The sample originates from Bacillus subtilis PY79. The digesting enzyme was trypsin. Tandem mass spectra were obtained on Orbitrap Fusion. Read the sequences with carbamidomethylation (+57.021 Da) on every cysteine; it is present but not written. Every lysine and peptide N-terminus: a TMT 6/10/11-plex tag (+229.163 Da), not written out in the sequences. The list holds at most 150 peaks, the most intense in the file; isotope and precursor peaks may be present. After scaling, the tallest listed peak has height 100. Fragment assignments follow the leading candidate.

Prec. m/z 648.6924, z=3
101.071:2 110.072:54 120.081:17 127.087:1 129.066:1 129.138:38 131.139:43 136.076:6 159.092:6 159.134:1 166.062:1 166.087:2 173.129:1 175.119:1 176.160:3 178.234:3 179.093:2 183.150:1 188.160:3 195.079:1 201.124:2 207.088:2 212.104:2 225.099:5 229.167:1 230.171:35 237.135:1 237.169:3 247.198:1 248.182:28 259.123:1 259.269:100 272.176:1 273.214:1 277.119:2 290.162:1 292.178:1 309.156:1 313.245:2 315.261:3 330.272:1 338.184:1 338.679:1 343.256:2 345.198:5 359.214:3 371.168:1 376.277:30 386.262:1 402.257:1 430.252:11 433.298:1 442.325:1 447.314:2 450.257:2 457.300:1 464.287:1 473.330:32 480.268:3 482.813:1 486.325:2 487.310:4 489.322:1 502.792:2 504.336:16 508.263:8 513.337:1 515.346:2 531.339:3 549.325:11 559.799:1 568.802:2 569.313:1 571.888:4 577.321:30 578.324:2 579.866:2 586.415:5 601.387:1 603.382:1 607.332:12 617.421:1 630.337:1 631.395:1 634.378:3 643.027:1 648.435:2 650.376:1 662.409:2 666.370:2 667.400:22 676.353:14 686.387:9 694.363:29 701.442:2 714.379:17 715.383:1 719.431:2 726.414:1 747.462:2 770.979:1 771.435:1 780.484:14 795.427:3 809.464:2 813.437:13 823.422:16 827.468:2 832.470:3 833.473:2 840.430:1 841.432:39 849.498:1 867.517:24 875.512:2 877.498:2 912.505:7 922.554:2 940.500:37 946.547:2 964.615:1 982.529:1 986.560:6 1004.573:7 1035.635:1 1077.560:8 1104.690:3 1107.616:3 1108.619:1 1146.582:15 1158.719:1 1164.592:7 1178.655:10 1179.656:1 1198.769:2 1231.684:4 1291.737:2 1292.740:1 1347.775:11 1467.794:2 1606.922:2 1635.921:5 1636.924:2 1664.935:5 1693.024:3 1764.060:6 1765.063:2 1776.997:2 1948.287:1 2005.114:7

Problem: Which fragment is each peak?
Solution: y_1 (376.277) | y_2 (504.336) | y_3 (667.400) | y_4 (780.484) | y_5 (867.517) | y_6 (1004.573) | y_6^2 (502.792) | b_1 (345.198) | b_2 (508.263) | b_3 (607.332) | b_4 (694.363) | b_5 (841.432) | b_6 (940.500) | b_7 (1077.560) | b_8 (1164.592) | y_2-H2O (486.325) | y_2-NH3 (487.310) | y_3-NH3 (650.376) | y_5-H2O (849.498) | y_6-H2O (986.560) | b_4-H2O (676.353) | b_5-H2O (823.422) | b_8-H2O (1146.582) | b_9-H2O^2 (630.337) | a_2 (480.268) | a_4 (666.370) | a_5 (813.437) | a_6 (912.505) | SL-CO internal (173.129) | SL internal (201.124) | HS-H2O internal (207.088) | HS internal (225.099) | VH internal (237.135) | HSL internal (338.184) | immonium Q (101.071) | immonium H (110.072) | immonium F (120.081) | immonium Y (136.076) | whole tag (230.171) | reporter (129.138) | reporter (131.139)

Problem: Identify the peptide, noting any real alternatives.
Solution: DYVSFVHSLYQK, probability 99%

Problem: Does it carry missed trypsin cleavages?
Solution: Missed sites: 0.

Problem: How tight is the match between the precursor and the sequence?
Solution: Theoretical m/z = 648.6926, thus error = -0.2 ppm.